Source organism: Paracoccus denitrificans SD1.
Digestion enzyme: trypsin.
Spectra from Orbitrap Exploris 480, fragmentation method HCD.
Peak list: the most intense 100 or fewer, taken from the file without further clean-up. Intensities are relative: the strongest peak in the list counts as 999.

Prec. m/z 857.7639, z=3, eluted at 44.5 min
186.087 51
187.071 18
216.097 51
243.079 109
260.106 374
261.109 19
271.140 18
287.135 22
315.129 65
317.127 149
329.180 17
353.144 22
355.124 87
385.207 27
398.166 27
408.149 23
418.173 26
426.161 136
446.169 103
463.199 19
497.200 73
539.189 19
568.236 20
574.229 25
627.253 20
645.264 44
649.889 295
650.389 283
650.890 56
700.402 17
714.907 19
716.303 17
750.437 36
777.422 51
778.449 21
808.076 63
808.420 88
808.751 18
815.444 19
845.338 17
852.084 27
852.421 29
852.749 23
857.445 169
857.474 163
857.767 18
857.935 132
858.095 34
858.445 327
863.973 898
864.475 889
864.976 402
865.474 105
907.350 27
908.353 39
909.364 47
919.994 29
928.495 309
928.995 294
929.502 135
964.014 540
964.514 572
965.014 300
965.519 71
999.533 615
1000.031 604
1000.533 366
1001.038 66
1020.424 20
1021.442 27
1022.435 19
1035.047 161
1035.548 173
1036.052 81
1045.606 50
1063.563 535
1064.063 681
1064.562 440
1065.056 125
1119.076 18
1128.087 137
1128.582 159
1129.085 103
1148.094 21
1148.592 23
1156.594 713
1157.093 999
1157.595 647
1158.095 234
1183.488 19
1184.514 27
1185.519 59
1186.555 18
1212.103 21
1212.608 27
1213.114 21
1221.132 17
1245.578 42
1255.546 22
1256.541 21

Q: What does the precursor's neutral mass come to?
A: The calculation (m/z − 1.00728) × 3 returns 2570.270 Da.

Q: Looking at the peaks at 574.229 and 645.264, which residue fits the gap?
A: The difference is 71.035, which corresponds to alanine (A), residue mass 71.037.

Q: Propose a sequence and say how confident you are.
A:
  MQGEGAAAEPMAEPRPVAPAPAPAVR (99%)

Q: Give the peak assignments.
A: internal QG (186.087), internal GE (187.071), b2-NH3 (243.079), b2 (260.106), b2 iso1 (261.109), internal GAAA (271.140), internal QGE (315.129), b3 (317.127), a4 (418.173), b4 (446.169), b6 (574.229), b7-H2O (627.253), b7 (645.264), y13++ (649.889), y13++ iso1 (650.389), y13++ iso2 (650.890), b8 (716.303), y8 (778.449), y16++ (815.444), b9 (845.338), prec-NH3+++ (852.084), prec-NH3+++ iso1 (852.421), prec-NH3+++ iso2 (852.749), prec+++ (857.767), prec+++ iso1 (858.095), y17++ (863.973), y17++ iso1 (864.475), y17++ iso2 (864.976), y17++ iso3 (865.474), y18++ (928.495), y18++ iso1 (928.995), y18++ iso2 (929.502), y19++ (964.014), y19++ iso1 (964.514), y19++ iso2 (965.014), y19++ iso3 (965.519), y20++ (999.533), y20++ iso1 (1000.031), y20++ iso2 (1000.533), y20++ iso3 (1001.038), y21++ (1035.047), y21++ iso1 (1035.548), y21++ iso2 (1036.052), y11 (1045.606), y22++ (1063.563), y22++ iso1 (1064.063), y22++ iso2 (1064.562), y22++ iso3 (1065.056), y23-H2O++ (1119.076), y23++ (1128.087), y23++ iso1 (1128.582), y23++ iso2 (1129.085), y24++ (1156.594), y24++ iso1 (1157.093), y24++ iso2 (1157.595), y24++ iso3 (1158.095), y25-NH3++ (1212.103), y25-NH3++ iso1 (1212.608), y25-NH3++ iso2 (1213.114)

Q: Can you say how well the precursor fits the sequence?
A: Against the calculated m/z of 857.7651, the error is -1.4 ppm.

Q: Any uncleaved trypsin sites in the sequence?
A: No.

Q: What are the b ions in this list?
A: b2, b3, b4, b6, b7, b8 and b9.

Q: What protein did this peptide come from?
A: Uncharacterized protein (Pden_0427, A1AZ47), residues 93 to 118.